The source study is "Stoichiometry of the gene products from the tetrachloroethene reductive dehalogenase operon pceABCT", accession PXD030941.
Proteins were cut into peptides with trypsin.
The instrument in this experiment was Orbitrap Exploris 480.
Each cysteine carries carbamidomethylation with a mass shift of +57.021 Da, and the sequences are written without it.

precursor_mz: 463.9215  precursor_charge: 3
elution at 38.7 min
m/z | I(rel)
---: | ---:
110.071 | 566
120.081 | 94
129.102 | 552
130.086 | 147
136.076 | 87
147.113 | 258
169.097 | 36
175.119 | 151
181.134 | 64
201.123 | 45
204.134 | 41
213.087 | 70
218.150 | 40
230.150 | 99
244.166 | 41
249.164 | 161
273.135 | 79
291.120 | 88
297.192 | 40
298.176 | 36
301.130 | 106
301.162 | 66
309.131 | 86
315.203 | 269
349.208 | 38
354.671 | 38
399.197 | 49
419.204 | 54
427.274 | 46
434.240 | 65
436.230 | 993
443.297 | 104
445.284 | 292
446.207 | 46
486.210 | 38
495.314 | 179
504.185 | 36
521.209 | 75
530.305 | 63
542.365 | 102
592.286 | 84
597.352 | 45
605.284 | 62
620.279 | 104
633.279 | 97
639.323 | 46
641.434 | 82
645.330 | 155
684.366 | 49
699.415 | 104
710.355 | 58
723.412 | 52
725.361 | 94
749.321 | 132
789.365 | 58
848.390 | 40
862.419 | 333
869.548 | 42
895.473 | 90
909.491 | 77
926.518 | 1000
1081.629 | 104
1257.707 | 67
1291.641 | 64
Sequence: GNHPDVEVVKPAK
Assignment confidence: 0.99
Matched intensity: 36%; Bonds covered: 9 of 12; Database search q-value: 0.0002; Termini: one end was not made by the enzyme; Residues the ladder does not order: G1-H3, P4-D5
What each peak is: 147.113 y1, 218.150 y2, 315.203 y3, 443.297 y4, 542.365 y5, 641.434 y6, 869.548 y8, 1081.629 y10, 309.131 b3, 521.209 b5, 620.279 b6, 749.321 b7, 848.390 b8, 129.102 y1-H2O, 130.086 y1-NH3, 201.123 y2-NH3, 297.192 y3-H2O, 298.176 y3-NH3, 291.120 b3-H2O, 504.185 b5-NH3, 592.286 a6, 110.071 Imm-H